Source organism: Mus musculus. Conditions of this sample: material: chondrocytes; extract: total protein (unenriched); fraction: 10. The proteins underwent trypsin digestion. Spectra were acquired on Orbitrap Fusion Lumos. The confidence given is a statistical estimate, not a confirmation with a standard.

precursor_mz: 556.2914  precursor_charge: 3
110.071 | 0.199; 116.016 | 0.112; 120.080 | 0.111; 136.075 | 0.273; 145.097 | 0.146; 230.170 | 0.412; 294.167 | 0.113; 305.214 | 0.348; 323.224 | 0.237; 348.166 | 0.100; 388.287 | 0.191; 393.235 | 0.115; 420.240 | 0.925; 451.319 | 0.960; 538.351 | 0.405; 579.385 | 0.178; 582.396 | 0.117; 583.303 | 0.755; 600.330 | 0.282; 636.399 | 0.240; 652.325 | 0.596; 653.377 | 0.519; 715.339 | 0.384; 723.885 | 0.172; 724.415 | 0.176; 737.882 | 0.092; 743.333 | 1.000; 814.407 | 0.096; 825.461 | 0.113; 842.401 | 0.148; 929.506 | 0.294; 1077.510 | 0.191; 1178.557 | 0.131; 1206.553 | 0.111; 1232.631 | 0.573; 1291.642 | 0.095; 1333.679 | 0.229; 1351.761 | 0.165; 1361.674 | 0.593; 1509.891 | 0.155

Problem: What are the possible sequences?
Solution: [+304.2071]-DYC[+57.0215]VTAN[+0.9840]SK[+304.2071] (confident, 99%)

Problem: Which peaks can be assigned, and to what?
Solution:
imm. Y	136.08
whole tag	305.21
b1+	420.24
y1+	451.32
y2+	538.35
b2+	583.30
y3+	653.38
a3+	715.34
y4+	724.42
b3+	743.33
a4+	814.41
y5+	825.46
b4+	842.40

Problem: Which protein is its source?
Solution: L-lactate dehydrogenase A chain (Ldha, P06151), residues 82 to 90.